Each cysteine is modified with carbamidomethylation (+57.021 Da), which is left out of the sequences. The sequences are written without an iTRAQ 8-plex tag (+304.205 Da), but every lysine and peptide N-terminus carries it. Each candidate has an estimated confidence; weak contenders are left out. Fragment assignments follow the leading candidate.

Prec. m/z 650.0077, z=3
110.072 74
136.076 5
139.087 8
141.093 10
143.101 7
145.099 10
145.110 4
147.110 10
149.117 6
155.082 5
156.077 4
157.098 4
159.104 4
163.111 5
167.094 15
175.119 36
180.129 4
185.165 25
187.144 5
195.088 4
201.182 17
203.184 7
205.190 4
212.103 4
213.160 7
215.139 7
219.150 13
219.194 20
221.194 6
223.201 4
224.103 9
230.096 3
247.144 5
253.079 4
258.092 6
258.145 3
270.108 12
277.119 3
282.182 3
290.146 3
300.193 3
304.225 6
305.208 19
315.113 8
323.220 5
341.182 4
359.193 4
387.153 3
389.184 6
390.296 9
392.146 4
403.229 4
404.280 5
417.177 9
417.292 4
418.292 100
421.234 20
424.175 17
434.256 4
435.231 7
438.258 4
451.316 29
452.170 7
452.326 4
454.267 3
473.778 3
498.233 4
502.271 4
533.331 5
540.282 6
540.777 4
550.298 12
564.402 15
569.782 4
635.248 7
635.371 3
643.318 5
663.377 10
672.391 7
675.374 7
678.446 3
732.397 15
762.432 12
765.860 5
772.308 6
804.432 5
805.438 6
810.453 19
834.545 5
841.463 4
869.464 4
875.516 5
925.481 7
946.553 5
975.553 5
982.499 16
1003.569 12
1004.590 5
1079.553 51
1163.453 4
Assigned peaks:
m/z 418.292: b1
m/z 110.072: H immonium
m/z 1079.553: y9
m/z 175.119: y1
m/z 810.453: y6
m/z 982.499: y8
m/z 732.397: b4
m/z 167.094: int(GH-CO)
m/z 270.108: int(PGD)
m/z 550.298: y4
m/z 663.377: y5
m/z 390.296: a1
m/z 417.177: int(PGDF)
m/z 315.113: int(PCG)
m/z 925.481: y7
m/z 452.170: int(PCGH)
m/z 675.374: b3
m/z 435.231: b5++
m/z 540.282: y9++
m/z 258.092: int(PC)
m/z 155.082: int(PG)
m/z 765.860: y13++
m/z 643.318: b9++
m/z 403.229: y3
m/z 869.464: b5
m/z 569.782: b8++
m/z 195.088: int(GH)
m/z 841.463: a5
m/z 290.146: y2
m/z 230.096: int(PC-CO)
First choice: LPCGHPGDFIFLDR, firm
Molecular formula: C82[13C]7H134N23[15N]O23S
Explained intensity: 48%
From protein: Putative epithelial chloride channel protein-like (C7M84_003686, A0A3R7MMU4)
Species: Penaeus vannamei
Precursor neutral mass: 1947.001 Da

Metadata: Organism of origin: Penaeus vannamei. Digestion enzyme: trypsin. Which instrument? Q Exactive HF.